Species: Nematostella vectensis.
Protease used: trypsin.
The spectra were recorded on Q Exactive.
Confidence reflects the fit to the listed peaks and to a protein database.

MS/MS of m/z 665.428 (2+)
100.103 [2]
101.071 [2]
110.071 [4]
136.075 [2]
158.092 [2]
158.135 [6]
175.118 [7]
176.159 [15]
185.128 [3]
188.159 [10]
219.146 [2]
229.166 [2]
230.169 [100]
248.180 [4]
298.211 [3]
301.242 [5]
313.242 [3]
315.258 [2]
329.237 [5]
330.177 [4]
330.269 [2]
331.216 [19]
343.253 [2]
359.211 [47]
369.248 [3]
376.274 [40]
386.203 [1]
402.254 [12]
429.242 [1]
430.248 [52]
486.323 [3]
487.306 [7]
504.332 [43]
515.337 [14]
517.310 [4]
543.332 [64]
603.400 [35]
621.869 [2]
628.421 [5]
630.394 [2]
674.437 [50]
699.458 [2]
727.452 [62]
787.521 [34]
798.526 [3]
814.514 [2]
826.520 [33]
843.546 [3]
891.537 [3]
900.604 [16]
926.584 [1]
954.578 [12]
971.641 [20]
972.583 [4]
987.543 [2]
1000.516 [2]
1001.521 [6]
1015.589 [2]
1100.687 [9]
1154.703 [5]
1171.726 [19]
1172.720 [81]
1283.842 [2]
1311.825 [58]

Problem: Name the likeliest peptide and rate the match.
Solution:
1. [TMT6plex]-EALLAVQK[TMT6plex]	99%

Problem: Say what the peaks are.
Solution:
m/z 101.071: Q immonium
m/z 185.128: internal AL
m/z 230.169: whole tag
m/z 298.211: internal ALL
m/z 331.216: a1
m/z 359.211: b1
m/z 369.248: internal ALLA
m/z 376.274: y1
m/z 402.254: a2
m/z 430.248: b2
m/z 486.323: y7++
m/z 487.306: y2-NH3
m/z 504.332: y2
m/z 515.337: a3
m/z 543.332: b3
m/z 603.400: y3
m/z 674.437: y4
m/z 699.458: a5
m/z 727.452: b5
m/z 787.521: y5
m/z 798.526: a6
m/z 826.520: b6
m/z 900.604: y6
m/z 926.584: a7
m/z 954.578: b7
m/z 971.641: y7

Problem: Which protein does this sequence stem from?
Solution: V-type proton ATPase subunit H (NEMVEDRAFT_v1g164874, A7S0D1), residues 426 to 433.

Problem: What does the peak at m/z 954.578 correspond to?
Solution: That's b7 at m/z 954.578, in other words the first 7 residues (EALLAVQ), charge 1+.